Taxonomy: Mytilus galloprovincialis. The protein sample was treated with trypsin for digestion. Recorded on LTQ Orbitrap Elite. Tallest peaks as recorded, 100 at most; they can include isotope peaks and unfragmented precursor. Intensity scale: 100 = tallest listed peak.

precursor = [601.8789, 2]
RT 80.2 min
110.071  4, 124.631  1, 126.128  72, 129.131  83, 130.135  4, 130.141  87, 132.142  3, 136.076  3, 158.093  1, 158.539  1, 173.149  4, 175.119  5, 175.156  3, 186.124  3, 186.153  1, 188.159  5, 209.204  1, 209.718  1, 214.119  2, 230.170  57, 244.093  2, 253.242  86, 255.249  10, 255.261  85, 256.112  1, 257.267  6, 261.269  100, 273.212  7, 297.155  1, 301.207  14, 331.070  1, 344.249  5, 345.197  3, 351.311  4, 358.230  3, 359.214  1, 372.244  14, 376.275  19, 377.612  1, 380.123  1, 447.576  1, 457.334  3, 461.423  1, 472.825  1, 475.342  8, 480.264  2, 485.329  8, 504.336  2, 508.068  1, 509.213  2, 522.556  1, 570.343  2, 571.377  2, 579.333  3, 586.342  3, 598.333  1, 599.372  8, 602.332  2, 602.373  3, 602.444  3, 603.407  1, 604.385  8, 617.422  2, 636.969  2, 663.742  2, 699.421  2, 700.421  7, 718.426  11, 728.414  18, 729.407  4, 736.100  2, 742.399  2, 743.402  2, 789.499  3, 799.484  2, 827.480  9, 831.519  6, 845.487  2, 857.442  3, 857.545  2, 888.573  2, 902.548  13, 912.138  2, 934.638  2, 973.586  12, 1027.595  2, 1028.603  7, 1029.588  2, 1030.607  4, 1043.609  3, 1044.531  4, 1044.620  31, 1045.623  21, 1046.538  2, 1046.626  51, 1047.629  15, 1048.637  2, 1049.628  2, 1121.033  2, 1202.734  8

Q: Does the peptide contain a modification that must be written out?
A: Yes, the peptide carries a TMT 6/10/11-plex tag on the N-terminus and a TMT 6/10/11-plex tag on K7.

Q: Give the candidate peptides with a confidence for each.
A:
* (tmt)-AALNEVK(tmt) (0.99)

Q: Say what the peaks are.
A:
ion	m/z
y1	376.28
y2	475.34
y3	604.39
y4	718.43
y5	831.52
y6	902.55
b1	301.21
b2	372.24
b3	485.33
b4	599.37
b5	728.41
b6	827.48
y4-H2O	700.42
a1	273.21
a2	344.25
a3	457.33
a4	571.38
a6	799.48
tag ion	230.17
tag reporter	126.13
tag reporter	129.13
tag reporter	130.14
tag reporter	130.14

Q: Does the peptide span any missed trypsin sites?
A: None were missed.

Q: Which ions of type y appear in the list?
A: y1, y2, y3, y4, y5 and y6.